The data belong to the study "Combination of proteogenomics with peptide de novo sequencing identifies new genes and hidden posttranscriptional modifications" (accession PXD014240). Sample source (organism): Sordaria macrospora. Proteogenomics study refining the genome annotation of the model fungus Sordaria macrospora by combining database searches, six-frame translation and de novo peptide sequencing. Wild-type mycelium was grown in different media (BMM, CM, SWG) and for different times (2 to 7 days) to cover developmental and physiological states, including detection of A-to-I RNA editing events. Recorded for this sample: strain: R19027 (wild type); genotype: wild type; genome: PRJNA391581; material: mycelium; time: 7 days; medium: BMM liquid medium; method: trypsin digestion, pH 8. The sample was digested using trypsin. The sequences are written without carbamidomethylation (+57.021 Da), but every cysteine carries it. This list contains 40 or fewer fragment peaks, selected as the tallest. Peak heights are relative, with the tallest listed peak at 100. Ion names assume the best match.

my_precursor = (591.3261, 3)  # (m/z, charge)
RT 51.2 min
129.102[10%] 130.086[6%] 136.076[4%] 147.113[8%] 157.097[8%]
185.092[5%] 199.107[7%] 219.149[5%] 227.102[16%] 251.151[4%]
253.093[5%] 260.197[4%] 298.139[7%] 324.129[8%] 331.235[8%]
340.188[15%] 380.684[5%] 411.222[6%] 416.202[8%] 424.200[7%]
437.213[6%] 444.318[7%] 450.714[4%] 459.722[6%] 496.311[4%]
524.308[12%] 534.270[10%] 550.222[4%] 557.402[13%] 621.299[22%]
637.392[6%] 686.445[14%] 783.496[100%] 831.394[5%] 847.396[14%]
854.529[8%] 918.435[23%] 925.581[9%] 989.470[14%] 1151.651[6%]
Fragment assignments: 129.102 -> y1-H2O+, 130.086 -> y1-NH3+, 147.113 -> y1+, 157.097 -> a2+, 185.092 -> b2+, 199.107 -> internal PE-CO, 227.102 -> internal PE, 253.093 -> internal HD, 260.197 -> y2+, 298.139 -> internal PEA, 324.129 -> internal AHD, 331.235 -> y3+, 340.188 -> internal PEI, 411.222 -> internal APEI, 424.200 -> b8++, 437.213 -> internal IAHD, 444.318 -> y4+, 450.714 -> b9-H2O++, 459.722 -> b9++, 524.308 -> internal PEIIA, 534.270 -> internal PIAHD, 557.402 -> y5+, 621.299 -> b6+, 637.392 -> internal PEIIAL, 686.445 -> y6+, 783.496 -> y7+, 847.396 -> b8+, 854.529 -> y8+, 918.435 -> b9+, 925.581 -> y9+, 989.470 -> b10+
Peptide call: SPIAHDPEAAPEIIALK
Probability correct: 99%
Calculated monoisotopic mass: 1770.9516 Da
Error: +2.7 ppm
Share of listed intensity explained: 90%
Source protein: CENP-V/GFA domain-containing protein (SMACR_06573, A0A8S8ZSD7)
Position in protein: 81-97
Organism: Sordaria macrospora
Neutral mass: 1770.956 Da
Order not shown by the fragments: S1-P2, I3-D6, P7-E8